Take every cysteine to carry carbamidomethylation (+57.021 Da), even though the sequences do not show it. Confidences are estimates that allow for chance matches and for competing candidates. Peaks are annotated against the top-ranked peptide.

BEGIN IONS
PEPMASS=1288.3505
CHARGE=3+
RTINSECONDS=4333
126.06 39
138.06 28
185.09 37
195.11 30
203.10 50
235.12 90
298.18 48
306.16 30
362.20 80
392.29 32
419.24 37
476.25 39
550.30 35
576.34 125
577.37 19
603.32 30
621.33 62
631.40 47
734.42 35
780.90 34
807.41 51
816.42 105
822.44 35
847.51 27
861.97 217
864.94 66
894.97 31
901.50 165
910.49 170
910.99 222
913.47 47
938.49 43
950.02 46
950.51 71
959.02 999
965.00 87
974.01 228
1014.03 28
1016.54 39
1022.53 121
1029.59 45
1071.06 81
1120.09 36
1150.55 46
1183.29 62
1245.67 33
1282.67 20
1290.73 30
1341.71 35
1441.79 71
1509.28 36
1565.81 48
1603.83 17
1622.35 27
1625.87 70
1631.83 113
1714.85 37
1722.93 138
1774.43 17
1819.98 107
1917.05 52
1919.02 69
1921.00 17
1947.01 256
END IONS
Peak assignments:
m/z 362.20: y3 +SQK
m/z 576.34: y5 +TI
m/z 901.50: y8 +PLD
m/z 1029.59: y9 +K
m/z 1245.67: y11 +SE
m/z 1441.79: y13 +PV
m/z 1625.87: y15 +PS
m/z 1722.93: y16 +P
m/z 861.97: y16 2+
m/z 1819.98: y17 +P
m/z 910.49: y17 2+
m/z 959.02: y18 2+ +P
m/z 1774.43: y33 2+
m/z 1183.29: y33 3+
m/z 203.10: b2 +TT
m/z 550.30: b5 +IPH
m/z 621.33: b6 +A
m/z 734.42: b7 +L
m/z 847.51: b8 +L
m/z 1290.73: b11 +TWR
m/z 938.49: b17 2+
m/z 1947.01: b18 +A
m/z 974.01: b18 2+
m/z 1022.53: b19 2+ +P
m/z 1071.06: b20 2+ +P
m/z 950.02: y18-H2O 2+
m/z 950.51: y18-NH3 2+
m/z 185.09: b2-H2O
m/z 298.18: b3-H2O
m/z 603.32: b6-H2O
m/z 965.00: b18-H2O 2+
m/z 1919.02: a18
m/z 1282.67: precursor-NH3 3+
m/z 195.11: internal PP
m/z 235.12: internal PH
m/z 306.16: internal PHA
m/z 419.24: internal IPHA
m/z 476.25: internal PPPPS
m/z 910.99: y17 2+ M+1
Shortlist:
* TTIPHALLTWRPNSGETAPPPPSPVSEKPLDTISQK (confidence 0.99)
Modifications: none
Molecular formula: C173H276N46O54
Calculated mass: 3862.0265 Da
Precursor error: +0.8 ppm
Bonds covered: 18 of 35

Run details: The sample comes from Homo sapiens. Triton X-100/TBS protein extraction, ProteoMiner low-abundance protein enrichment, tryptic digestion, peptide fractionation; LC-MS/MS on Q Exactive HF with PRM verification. The peptides result from digestion with trypsin. Fragmented using HCD.